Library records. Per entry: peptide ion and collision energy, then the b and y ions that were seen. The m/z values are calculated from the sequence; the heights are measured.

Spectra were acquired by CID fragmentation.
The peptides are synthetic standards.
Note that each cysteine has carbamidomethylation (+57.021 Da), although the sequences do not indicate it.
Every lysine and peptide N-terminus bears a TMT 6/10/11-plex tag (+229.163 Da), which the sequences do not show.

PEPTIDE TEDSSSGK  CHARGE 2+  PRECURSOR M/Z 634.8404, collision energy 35
    picco 331.218 int. 7.0 "b1"
    picco 376.276 int. 5.0 "y1"
    picco 433.297 int. 9.0 "y2"
    picco 460.260 int. 16.0 "b2"
    picco 520.329 int. 9.0 "y3"
    picco 575.287 int. 100.0 "b3"
    picco 607.361 int. 11.0 "y4"
    picco 662.319 int. 7.0 "b4"
    picco 694.393 int. 97.0 "y5"
    picco 749.352 int. 6.0 "b5"
    picco 809.420 int. 22.0 "y6"
    picco 836.383 int. 5.0 "b6"
    picco 893.405 int. 4.0 "b7"
    picco 938.463 int. 14.0 "y7"

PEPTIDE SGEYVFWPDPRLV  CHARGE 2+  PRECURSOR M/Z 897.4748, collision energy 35
    picco 484.324 int. 97.0 "y4"
    picco 503.266 int. 2.0 "b3"
    picco 666.330 int. 4.0 "b4"
    picco 696.404 int. 1.0 "y6"
    picco 765.398 int. 8.0 "b5"
    picco 782.393 int. 3.0 "b11²⁺"
    picco 838.935 int. 3.0 "b12²⁺"
    picco 912.466 int. 10.0 "b6"
    picco 1029.552 int. 1.0 "y8"
    picco 1098.546 int. 16.0 "b7"
    picco 1291.683 int. 1.0 "y10"
    picco 1310.625 int. 100.0 "b9"

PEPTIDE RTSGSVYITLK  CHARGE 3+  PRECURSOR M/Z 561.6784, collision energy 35
    picco 295.707 int. 2.0 "y3²⁺"
    picco 359.706 int. 7.0 "b5²⁺"
    picco 376.276 int. 56.0 "y1"
    picco 386.271 int. 2.0 "b1"
    picco 409.240 int. 19.0 "b6²⁺"
    picco 489.360 int. 52.0 "y2"
    picco 490.772 int. 90.0 "b7²⁺"
    picco 547.314 int. 47.0 "b8²⁺"
    picco 555.342 int. 10.0 "y8²⁺"
    picco 590.407 int. 100.0 "y3"
    picco 597.838 int. 32.0 "b9²⁺"
    picco 598.858 int. 35.0 "y9²⁺"
    picco 631.372 int. 1.0 "b4"
    picco 654.380 int. 19.0 "b10²⁺"
    picco 703.492 int. 25.0 "y4"
    picco 718.405 int. 3.0 "b5"
    picco 817.473 int. 17.0 "b6"
    picco 866.555 int. 6.0 "y5"
    picco 965.623 int. 1.0 "y6"
    picco 980.536 int. 21.0 "b7"
    picco 1093.620 int. 4.0 "b8"
    picco 1194.668 int. 1.0 "b9"

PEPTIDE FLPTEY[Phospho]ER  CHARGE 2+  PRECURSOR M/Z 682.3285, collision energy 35
    picco 377.239 int. 59.0 "b1"
    picco 490.323 int. 90.0 "b2"
    picco 494.213 int. 1.0 "y7²⁺"
    picco 547.191 int. 21.0 "y3"
    picco 587.375 int. 2.0 "b3"
    picco 688.423 int. 2.0 "b4"
    picco 777.281 int. 7.0 "y5"
    picco 817.466 int. 30.0 "b5"
    picco 874.334 int. 100.0 "y6"
    picco 987.418 int. 44.0 "y7"
    picco 1060.495 int. 6.0 "b6"
    picco 1189.538 int. 29.0 "b7"

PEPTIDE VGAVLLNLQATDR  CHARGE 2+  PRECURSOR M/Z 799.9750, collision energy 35
    picco 290.146 int. 1.0 "y2"
    picco 329.239 int. 27.0 "b1"
    picco 386.260 int. 24.0 "b2"
    picco 391.194 int. 5.0 "y3"
    picco 457.297 int. 54.0 "b3"
    picco 462.231 int. 11.0 "y4"
    picco 556.366 int. 64.0 "b4"
    picco 590.289 int. 9.0 "y5"
    picco 669.450 int. 69.0 "b5"
    picco 703.373 int. 16.0 "y6"
    picco 782.534 int. 49.0 "b6"
    picco 817.416 int. 36.0 "y7"
    picco 896.577 int. 36.0 "b7"
    picco 930.500 int. 47.0 "y8"
    picco 1009.661 int. 25.0 "b8"
    picco 1043.584 int. 68.0 "y9"
    picco 1137.719 int. 24.0 "b9"
    picco 1142.653 int. 38.0 "y10"
    picco 1208.756 int. 12.0 "b10"
    picco 1213.690 int. 16.0 "y11"
    picco 1270.711 int. 100.0 "y12"
    picco 1309.804 int. 4.0 "b11"
    picco 1424.831 int. 61.0 "b12"

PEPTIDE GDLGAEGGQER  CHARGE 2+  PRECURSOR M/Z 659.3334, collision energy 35
    picco 287.192 int. 11.0 "b1"
    picco 304.162 int. 4.0 "y2"
    picco 402.219 int. 97.0 "b2"
    picco 432.220 int. 2.0 "y3"
    picco 489.242 int. 4.0 "y4"
    picco 515.303 int. 17.0 "b3"
    picco 516.241 int. 3.0 "y10²⁺"
    picco 546.263 int. 86.0 "y5"
    picco 572.324 int. 27.0 "b4"
    picco 643.361 int. 34.0 "b5"
    picco 675.306 int. 7.0 "y6"
    picco 746.343 int. 7.0 "y7"
    picco 772.404 int. 81.0 "b6"
    picco 803.364 int. 28.0 "y8"
    picco 829.425 int. 14.0 "b7"
    picco 886.447 int. 14.0 "b8"
    picco 916.448 int. 100.0 "y9"
    picco 1014.505 int. 19.0 "b9"
    picco 1031.475 int. 5.0 "y10"
    picco 1143.548 int. 28.0 "b10"

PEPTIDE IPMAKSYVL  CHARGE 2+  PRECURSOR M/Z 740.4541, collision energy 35
    picco 231.170 int. 1.0 "y2"
    picco 343.254 int. 38.0 "b1"
    picco 440.307 int. 2.0 "b2"
    picco 500.325 int. 4.0 "b5²⁺"
    picco 543.841 int. 6.0 "b6²⁺"
    picco 569.331 int. 7.0 "y8²⁺"
    picco 571.348 int. 2.0 "b3"
    picco 625.373 int. 22.0 "b7²⁺"
    picco 642.385 int. 2.0 "b4"
    picco 674.907 int. 51.0 "b8²⁺"
    picco 838.524 int. 3.0 "y5"
    picco 909.561 int. 4.0 "y6"
    picco 1040.601 int. 1.0 "y7"
    picco 1137.654 int. 100.0 "y8"

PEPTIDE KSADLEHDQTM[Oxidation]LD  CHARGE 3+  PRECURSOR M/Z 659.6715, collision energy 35
    picco 394.164 int. 8.3 "y3"
    picco 430.766 int. 70.9 "b4²⁺"
    picco 487.308 int. 4.2 "b5²⁺"
    picco 495.212 int. 75.0 "y4"
    picco 551.829 int. 37.5 "b6²⁺"
    picco 587.428 int. 8.3 "b1"
    picco 616.759 int. 8.3 "y10²⁺"
    picco 620.359 int. 37.5 "b7²⁺"
    picco 623.271 int. 8.3 "y5"
    picco 677.872 int. 100.0 "b8²⁺"
    picco 741.901 int. 100.0 "b9²⁺"
    picco 792.425 int. 37.5 "b10²⁺"
    picco 860.524 int. 4.2 "b4"
    picco 865.943 int. 33.3 "b11²⁺"
    picco 875.356 int. 4.2 "y7"
    picco 1102.651 int. 4.2 "b6"
    picco 1117.483 int. 8.3 "y9"